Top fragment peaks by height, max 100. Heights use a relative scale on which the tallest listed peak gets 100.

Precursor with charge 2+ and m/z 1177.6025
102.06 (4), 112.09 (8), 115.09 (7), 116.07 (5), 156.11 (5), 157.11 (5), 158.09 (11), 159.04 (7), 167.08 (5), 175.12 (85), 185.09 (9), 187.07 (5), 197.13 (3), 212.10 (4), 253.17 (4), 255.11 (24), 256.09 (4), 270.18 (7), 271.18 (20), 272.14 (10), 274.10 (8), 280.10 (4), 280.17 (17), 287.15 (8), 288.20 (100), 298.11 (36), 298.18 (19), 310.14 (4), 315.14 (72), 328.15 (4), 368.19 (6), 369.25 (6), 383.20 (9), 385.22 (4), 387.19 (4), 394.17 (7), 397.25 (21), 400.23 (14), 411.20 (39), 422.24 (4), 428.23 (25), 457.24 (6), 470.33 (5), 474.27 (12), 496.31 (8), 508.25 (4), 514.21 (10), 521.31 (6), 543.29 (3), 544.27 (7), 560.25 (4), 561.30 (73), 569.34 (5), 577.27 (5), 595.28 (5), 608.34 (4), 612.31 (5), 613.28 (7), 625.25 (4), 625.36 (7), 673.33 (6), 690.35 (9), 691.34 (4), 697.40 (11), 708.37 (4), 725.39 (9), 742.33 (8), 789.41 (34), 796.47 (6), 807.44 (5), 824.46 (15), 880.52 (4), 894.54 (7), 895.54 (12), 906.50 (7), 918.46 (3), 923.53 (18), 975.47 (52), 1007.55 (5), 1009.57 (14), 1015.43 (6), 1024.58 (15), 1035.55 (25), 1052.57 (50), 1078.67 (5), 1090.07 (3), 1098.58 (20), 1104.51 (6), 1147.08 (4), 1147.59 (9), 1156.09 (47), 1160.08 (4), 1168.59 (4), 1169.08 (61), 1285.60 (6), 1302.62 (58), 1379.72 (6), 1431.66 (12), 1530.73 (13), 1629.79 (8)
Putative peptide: [Carbamyl]-DRLPSIVVEPTEGEVESGELR
Probability correct: 99%
Other possibilities: nothing close
Elemental formula: C99H164N28O38
Monoisotopic mass: 2353.1761 Da
Explained intensity: 81%
Bonds covered: 16 of 20
Source protein: Protein LBH (LBH, Q53QV2)
Residues: 59-79
Species: Homo sapiens
Neutral mass: 2353.190 Da
Order not fixed by the main ion series: P4-S5, P10-T11, V15-E16, G18-E19
Identified fragments: imm(E) (102.06) | imm(R-NH3) (112.09) | y1-H2O (157.11) | y1-NH3 (158.09) | b1 (159.04) | int(PS-H2O) (167.08) | y1 (175.12) | int(PS) (185.09) | int(EG) (187.07) | int(ESG-H2O) (256.09) | y2-NH3 (271.18) | int(ESG) (274.10) | int(LPS-H2O) (280.17) | a2 (287.15) | y2 (288.20) | b2-NH3 (298.11) | int(LPS) (298.18) | int(EPT-H2O) (310.14) | b2 (315.14) | int(EPT) (328.15) | int(SGEL) (387.19) | int(PSIV) (397.25) | a3 (400.23) | b3-NH3 (411.20) | b3 (428.23) | y4-NH3 (457.24) | y4 (474.27) | int(PSIVV) (496.31) | b4-NH3 (508.25) | int(PTEGE) (514.21) | y5-H2O (543.29) | y5-NH3 (544.27) | y5 (561.30) | b5-NH3 (595.28) | b5 (612.31) | int(PTEGEV) (613.28) | int(PSIVVE) (625.36) | a6 (697.40) | b6-NH3 (708.37) | b6 (725.39) | y7 (789.41) | a7 (796.47) | b7-NH3 (807.44) | b7 (824.46) | a8 (895.54) | b8-NH3 (906.50) | y8 (918.46) | b8 (923.53) | y9 (975.47) | a9 (1024.58) | b9-NH3 (1035.55) | b9 (1052.57) | y20-NH3++ (1090.07) | y20++ (1098.58) | y10 (1104.51) | precursor-H2O++ (1168.59) | precursor-NH3++ (1169.08) | y12-NH3 (1285.60) | y12 (1302.62) | b12 (1379.72) | y13 (1431.66) | y14 (1530.73) | y15 (1629.79)

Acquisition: The sample under study is from Homo sapiens. Recorded for this sample: clinical group: histologically normal; time: adult; material: CD4+ T cells; extract: basic reversed-phase peptide fractionation; method: basic reversed-phase fractionation, LTQ Orbitrap Velos; fraction: 16. The digestion used trypsin. Ions fragmented via HCD.